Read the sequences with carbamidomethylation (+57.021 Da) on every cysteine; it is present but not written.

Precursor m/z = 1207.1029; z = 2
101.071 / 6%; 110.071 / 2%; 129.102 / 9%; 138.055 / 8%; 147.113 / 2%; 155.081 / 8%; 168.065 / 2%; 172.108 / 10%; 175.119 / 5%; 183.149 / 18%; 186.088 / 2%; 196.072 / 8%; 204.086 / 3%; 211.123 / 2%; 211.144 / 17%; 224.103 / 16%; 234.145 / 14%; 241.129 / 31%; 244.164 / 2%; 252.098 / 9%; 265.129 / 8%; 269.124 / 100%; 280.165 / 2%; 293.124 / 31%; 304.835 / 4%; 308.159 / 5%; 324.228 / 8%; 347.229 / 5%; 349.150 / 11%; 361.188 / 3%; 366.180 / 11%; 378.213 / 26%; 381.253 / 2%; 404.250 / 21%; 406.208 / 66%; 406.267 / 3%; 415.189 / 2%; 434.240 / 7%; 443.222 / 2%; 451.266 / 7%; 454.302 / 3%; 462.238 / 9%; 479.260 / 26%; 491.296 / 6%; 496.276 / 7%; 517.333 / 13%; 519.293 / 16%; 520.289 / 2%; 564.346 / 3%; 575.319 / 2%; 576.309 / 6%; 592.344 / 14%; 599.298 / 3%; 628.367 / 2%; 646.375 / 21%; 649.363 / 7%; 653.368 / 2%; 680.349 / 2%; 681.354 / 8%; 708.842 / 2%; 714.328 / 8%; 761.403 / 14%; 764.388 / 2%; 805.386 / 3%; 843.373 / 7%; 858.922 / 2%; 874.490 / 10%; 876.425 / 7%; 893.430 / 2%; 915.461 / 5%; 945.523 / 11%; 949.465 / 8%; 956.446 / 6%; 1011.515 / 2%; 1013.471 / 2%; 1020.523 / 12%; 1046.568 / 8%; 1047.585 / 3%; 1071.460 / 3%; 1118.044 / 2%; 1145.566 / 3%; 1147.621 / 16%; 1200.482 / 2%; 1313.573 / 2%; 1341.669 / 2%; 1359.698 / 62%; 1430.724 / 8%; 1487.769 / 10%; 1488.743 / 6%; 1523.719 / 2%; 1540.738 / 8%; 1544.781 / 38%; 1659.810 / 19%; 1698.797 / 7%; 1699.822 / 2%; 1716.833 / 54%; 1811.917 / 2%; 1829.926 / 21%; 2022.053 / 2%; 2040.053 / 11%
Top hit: [Acetyl]-M[Oxidation]ANPIIGNGGAPDTTALDELGLSK
Estimated probability: 99%
Monoisotopic mass: 2412.1843 Da
Precursor mass error: +2.9 ppm
Bonds covered: 15 of 23
Organism: Homo sapiens
Precursor neutral mass: 2412.191 Da
Order not fixed by the main ion series: M1-N8, P12-D13
Ion assignments: y13 = 1359.698, y16 = 1544.781, y4 = 404.250, y6 = 646.375, y11 = 1147.621, y2 = 234.145, y7 = 761.403, y5 = 517.333, y9 = 945.523, y15 = 1487.769, y8 = 874.490, y1-H2O = 129.102, y10 = 1046.568, PII internal = 324.228, y14 = 1430.724, y3 = 347.229, y1 = 147.113, y21-NH3 = 2022.053, y21-NH3²⁺ = 1011.515, y6-H2O = 628.367, y19-NH3 = 1811.917, GGA internal = 186.088, y13²⁺ = 680.349

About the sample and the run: Species sampled: Homo sapiens. Sample conditions: material: liver tissue; method: LC-MS/MS, Q Exactive HF. Which fragmentation method? HCD.